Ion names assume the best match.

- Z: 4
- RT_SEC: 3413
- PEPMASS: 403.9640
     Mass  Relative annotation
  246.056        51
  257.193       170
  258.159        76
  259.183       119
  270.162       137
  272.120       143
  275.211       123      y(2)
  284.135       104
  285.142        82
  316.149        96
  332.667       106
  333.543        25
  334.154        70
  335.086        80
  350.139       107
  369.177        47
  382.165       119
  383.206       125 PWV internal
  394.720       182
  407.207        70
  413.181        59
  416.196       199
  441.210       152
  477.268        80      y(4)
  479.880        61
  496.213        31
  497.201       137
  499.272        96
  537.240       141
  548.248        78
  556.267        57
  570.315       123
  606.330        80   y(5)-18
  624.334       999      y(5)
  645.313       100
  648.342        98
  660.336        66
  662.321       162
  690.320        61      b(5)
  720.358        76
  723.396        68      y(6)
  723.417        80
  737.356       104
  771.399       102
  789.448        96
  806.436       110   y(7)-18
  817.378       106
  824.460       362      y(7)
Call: YKDPWVTVFSDKK (confidence 99%)
Modifications: none | Theoretical neutral mass: 1611.8297 Da | Precursor error: -1.7 ppm | Bonds covered: 6 of 12 | Measured neutral mass: 1611.827 Da

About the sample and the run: Source organism: Flavobacterium johnsoniae. Sample conditions: medium: CYE medium. Protease: trypsin. The spectra were recorded on timsTOF Pro.